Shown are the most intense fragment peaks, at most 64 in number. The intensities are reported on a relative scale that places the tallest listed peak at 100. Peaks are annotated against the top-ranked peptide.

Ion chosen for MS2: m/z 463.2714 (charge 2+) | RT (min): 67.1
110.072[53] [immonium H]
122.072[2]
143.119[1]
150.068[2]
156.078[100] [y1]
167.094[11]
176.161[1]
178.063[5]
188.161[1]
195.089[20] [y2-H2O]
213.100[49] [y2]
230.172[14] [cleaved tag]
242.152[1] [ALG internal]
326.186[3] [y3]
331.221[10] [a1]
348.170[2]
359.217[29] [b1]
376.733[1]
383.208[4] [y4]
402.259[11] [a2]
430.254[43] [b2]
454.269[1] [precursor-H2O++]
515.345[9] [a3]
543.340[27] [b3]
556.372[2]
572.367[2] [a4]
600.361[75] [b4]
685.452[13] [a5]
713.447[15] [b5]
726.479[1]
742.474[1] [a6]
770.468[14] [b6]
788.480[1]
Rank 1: (tmt)-EALGLGH, probability 99%
Modifications: a TMT 6/10/11-plex tag on the N-terminus
Formula: C38[13C]4H69N10[15N]O12
Calculated mass: 924.5232 Da
Precursor mass error: +5.5 ppm
Share of listed intensity explained: 94%
Backbone bonds with an ion: 6 of 6
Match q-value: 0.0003
From protein: UTP--glucose-1-phosphate uridylyltransferase (Dhaf_4514, B8FWL7)
Location: 108-114
Taxon: Desulfitobacterium hafniense
Neutral mass: 924.528 Da
Cleavage: one end was not made by the enzyme
Order not shown by the fragments: none

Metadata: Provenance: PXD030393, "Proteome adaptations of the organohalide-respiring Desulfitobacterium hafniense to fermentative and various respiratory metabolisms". This one is from Desulfitobacterium hafniense DCB-2. The sample: strain: DCB-2; material: cells; extract: OFF-Gel peptide fraction; fraction: 05. The protease used was trypsin. Instrument: Orbitrap Fusion Lumos (fragmentation by HCD).